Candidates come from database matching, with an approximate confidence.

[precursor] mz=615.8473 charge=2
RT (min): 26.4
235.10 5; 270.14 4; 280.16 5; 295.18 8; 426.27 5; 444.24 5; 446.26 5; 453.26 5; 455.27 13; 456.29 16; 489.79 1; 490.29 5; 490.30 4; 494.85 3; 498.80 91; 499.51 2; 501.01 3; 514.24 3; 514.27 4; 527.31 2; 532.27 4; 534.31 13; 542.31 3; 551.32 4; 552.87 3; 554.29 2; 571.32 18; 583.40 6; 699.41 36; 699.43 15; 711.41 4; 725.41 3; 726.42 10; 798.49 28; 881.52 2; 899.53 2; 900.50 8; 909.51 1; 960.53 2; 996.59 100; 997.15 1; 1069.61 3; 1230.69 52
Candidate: YAPTVKDLAPR
Probability correct: 99%
Modified residues: none | Molecular formula: C56H91N15O16 | Share of listed intensity explained: 75% | Cleavages seen: 7 of 10 | Source protein: Succinate dehydrogenase flavoprotein subunit (CCNA_03642, A0A0H3CCQ9) | Precursor neutral mass: 1229.680 Da | Order not shown by the fragments: L8-R11
Explained peaks: 456.29 -> y4; 571.32 -> y5; 699.41 -> y6; 798.49 -> y7; 899.53 -> y8; 996.59 -> y9; 498.80 -> y9^2; 534.31 -> y10^2; 235.10 -> b2; 532.27 -> b5; 554.29 -> y5-NH3; 881.52 -> y8-H2O; 489.79 -> y9-H2O^2; 490.29 -> y9-NH3^2; 514.27 -> b5-H2O; 1230.69 -> precursor

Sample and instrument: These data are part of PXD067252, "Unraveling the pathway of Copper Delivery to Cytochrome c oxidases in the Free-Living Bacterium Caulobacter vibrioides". This sample is of Caulobacter vibrioides NA1000 origin. Conditions of this sample: strain: NA1000; material: whole cells. The proteins had been digested by trypsin. Measured on timsTOF Pro.